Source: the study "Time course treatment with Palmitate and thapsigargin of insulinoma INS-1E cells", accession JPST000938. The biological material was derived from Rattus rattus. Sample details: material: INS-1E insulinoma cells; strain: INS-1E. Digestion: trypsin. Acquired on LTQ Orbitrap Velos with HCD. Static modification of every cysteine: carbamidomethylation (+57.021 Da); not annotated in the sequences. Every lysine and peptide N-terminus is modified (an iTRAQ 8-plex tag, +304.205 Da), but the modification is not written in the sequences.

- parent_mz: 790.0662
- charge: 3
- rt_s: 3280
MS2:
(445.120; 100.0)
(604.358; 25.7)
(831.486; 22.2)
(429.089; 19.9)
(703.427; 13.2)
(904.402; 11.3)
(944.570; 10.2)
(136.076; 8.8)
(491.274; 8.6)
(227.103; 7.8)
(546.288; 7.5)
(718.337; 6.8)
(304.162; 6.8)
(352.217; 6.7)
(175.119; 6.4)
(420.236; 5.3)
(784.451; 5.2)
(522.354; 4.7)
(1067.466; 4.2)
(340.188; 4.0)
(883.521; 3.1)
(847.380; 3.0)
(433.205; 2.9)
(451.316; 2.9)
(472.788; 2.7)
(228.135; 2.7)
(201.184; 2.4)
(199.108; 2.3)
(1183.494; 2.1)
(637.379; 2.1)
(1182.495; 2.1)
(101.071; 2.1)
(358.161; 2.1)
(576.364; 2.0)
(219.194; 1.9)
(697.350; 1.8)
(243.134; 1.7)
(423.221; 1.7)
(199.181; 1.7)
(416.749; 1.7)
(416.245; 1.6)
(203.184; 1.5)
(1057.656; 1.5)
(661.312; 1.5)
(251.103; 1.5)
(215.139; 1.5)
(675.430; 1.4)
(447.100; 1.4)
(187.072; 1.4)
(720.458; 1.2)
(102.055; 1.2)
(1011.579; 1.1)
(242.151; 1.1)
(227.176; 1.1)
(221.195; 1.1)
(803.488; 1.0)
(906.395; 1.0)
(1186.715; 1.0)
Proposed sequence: DALVQLIEDYGEGDIEER
Posterior probability: 99%
PTMs: only the fixed ones; Calculated monoisotopic mass: 2367.1749 Da; Intensity explained: 48%; Backbone bonds with an ion: 17 of 17; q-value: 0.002; Source protein: Purine-rich element-binding protein gamma (Purg, A6IVT5); Residues the ladder does not order: none
Assignments:
  101.07 imm Q
  102.06 imm E
  136.08 imm Y
  175.12 y1
  187.07 internal-GE
  199.18 internal-LI-28
  215.14 internal-IE-28
  227.18 internal-LI
  228.14 internal-VQ
  242.15 internal-QL
  243.13 internal-IE
  304.16 y2
  358.16 internal-IED
  420.24 b1
  433.21 y3
  491.27 b2
  546.29 y4
  576.36 a3
  604.36 b3
  661.31 y5
  675.43 a4
  703.43 b4
  718.34 y6
  803.49 a5
  831.49 b5
  847.38 y7
  904.40 y8
  944.57 b6
  1057.66 b7
  1067.47 y9
  1182.50 y10
  1183.49 y10 13C